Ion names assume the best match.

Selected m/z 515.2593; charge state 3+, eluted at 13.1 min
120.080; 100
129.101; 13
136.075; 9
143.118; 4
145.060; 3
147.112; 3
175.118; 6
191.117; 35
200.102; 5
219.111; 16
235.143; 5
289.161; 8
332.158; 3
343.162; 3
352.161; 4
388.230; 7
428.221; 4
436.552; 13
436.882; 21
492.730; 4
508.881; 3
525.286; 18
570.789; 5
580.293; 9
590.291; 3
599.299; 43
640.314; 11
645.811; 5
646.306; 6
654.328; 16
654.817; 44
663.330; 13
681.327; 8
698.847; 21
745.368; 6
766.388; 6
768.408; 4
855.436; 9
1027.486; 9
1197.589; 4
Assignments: 175.12 = y1 +R; 289.16 = y2 +N; 388.23 = y3 +V; 525.29 = y4 +H; 640.31 = y5 +D; 768.41 = y6 +K; 855.44 = y7 +S; 428.22 = y7++; 1027.49 = y8 +D(+57.02); 570.79 = y9++ +L; 1197.59 = y10 +G; 599.30 = y10++; 663.33 = y11++ +Q; 698.85 = y12++ +A; 219.11 = b2 +FA; 590.29 = y10-H2O++; 654.33 = y11-H2O++; 654.82 = y11-NH3++; 191.12 = a2; 200.10 = int. AQ; 343.16 = int. GLD(+57.02); 352.16 = int. DHV; 120.08 = imm. F
Candidate peptides:
* FAQGLD(+57.02)SKDHVNR, probability 0.90
PTMs: carbamidomethylation on D6 | Elemental formula: C65H102N22O22 | Mass error: +1.4 ppm | Species: Caenorhabditis elegans | Precursor neutral mass: 1542.756 Da

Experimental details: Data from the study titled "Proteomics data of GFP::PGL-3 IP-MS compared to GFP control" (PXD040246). This one is from Caenorhabditis elegans. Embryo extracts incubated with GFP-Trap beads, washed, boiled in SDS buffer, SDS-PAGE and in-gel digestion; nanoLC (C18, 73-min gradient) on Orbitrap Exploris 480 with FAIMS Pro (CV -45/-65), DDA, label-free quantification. Experimental condition: material: embryos; treatment: heat stress (26 °C); extract: GFP-Trap immunoprecipitation. The peptides come from proteins digested with trypsin. Instrument used: Orbitrap Exploris 480. Fragmentation used: HCD.